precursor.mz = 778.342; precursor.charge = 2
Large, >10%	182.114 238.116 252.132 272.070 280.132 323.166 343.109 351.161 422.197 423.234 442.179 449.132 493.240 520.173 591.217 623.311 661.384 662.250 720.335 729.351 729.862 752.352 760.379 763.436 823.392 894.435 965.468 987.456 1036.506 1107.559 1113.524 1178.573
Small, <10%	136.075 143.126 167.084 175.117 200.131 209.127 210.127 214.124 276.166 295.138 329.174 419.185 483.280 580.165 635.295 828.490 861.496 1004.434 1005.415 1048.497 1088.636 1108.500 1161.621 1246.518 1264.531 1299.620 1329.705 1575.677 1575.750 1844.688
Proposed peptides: {"[Acetyl]-AS[Phospho]PAAAAAAEAEFTR": "very high"}
Cleavages seen: 11 of 14
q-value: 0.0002
Residues the ladder does not order: A1-P3, A11-E12
Peak assignments:
y(1): 175.12
y(2): 276.17
b(3)-98: 280.13
b(4)-98: 351.16
b(5)-98: 422.20
y(3): 423.23
b(6)-98: 493.24
b(5): 520.17
b(6): 591.22
y(5): 623.31
b(7): 662.25
precursor-98(2+): 729.35
y(6): 752.35
y(7): 823.39
y(8): 894.44
y(9): 965.47
y(10): 1036.51
y(11): 1107.56
y(12): 1178.57

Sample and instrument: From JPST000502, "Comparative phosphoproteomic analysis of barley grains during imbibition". The digest was prepared with trypsin. These spectra were measured on TripleTOF 5600.